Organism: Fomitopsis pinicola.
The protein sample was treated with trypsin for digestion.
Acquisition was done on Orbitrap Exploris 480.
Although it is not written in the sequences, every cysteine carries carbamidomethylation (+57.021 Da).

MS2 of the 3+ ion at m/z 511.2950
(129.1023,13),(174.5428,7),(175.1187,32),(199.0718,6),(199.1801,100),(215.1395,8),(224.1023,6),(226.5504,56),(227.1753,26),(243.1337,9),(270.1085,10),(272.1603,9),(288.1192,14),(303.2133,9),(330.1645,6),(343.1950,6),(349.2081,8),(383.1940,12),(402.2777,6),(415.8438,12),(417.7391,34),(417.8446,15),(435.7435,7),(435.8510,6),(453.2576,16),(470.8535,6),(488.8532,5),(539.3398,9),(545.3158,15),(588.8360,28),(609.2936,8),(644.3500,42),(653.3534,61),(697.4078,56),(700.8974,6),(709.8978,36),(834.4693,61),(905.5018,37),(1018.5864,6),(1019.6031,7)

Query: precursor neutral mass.
In daltons, 1530.863, from (m/z − 1.00728) × 3.

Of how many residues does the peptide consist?
The peptide is 14 residues long.

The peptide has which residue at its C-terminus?
R = arginine.

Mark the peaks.
m/z 175.1187: y1
m/z 199.1801: a2
m/z 215.1395: internal-LE-CO
m/z 227.1753: b2
m/z 243.1337: internal-LE
m/z 270.1085: internal-ESA-H2O
m/z 272.1603: internal-SAL
m/z 288.1192: internal-ESA
m/z 303.2133: y2
m/z 330.1645: internal-LES
m/z 343.1950: internal-SALA
m/z 349.2081: y6++
m/z 402.2777: y3
m/z 417.7391: y7++
m/z 453.2576: y8++
m/z 539.3398: y4
m/z 545.3158: y10++
m/z 588.8360: y11++
m/z 644.3500: y12-H2O++
m/z 653.3534: y12++
m/z 697.4078: y6
m/z 700.8974: y13-H2O++
m/z 709.8978: y13++
m/z 834.4693: y7
m/z 905.5018: y8
m/z 1018.5864: y9

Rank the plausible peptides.
- ILESALAHGTHVKR (very strong)

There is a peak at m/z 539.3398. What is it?
For m/z 539.3398, the assignment is y4: the last 4 residues (HVKR), charge 1+.

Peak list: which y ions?
y1, y2, y3, y4, y6, y7, y8, y9, y10, y11, y12 and y13.

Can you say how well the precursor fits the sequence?
Theory gives m/z 511.2950; the error is then +0.1 ppm.

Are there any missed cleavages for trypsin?
Total missed: 1 (after K13).